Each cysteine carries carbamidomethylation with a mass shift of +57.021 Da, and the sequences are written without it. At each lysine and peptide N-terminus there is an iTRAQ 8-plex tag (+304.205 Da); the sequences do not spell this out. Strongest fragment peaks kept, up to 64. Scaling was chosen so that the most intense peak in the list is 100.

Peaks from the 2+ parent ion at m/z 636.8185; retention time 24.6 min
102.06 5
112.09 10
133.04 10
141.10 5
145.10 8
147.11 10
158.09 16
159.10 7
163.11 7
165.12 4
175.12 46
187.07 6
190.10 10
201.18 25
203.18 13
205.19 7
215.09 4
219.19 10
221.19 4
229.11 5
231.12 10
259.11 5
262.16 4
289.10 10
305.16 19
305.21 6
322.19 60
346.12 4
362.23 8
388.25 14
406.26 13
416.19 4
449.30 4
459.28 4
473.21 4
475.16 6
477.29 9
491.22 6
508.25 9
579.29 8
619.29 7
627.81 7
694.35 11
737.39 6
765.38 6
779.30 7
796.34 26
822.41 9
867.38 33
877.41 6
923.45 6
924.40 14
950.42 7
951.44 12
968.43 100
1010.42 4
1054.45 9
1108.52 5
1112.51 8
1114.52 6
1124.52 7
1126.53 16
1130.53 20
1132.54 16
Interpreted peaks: 175.12 (y1), 322.19 (y2), 508.25 (y4), 579.29 (y5), 796.34 (y7), 867.38 (y8), 406.26 (b1), 477.29 (b2), 694.35 (b4), 765.38 (b5), 822.41 (b6), 951.44 (b7), 158.09 (y1-NH3), 305.16 (y2-NH3), 491.22 (y4-NH3), 459.28 (b2-H2O), 449.30 (a2), 737.39 (a5), 923.45 (a7), 627.81 (parent-H2O++), 187.07 (GE internal), 289.10 (ACG internal), 346.12 (CGAG internal), 102.06 (immonium E), 112.09 (immonium R-NH3), 133.04 (immonium C(cam))
Leading candidate: TACGAGEFR, 99%
PTMs: only the fixed ones
Formula: C46[13C]7H85N16[15N]O17S
Share of listed intensity explained: 46%
Bond coverage: 7 of 8
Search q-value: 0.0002

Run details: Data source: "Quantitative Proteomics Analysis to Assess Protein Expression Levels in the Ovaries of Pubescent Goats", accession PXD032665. Species sampled: Capra hircus. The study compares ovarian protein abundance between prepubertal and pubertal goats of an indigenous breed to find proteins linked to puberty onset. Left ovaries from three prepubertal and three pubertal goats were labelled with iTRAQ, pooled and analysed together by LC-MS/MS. Experimental condition: strain: Anhui white goat; material: ovary; itraq mix: prepubertal and pubertal ovaries. Proteolytic enzyme: trypsin. Source instrument: Q Exactive HF.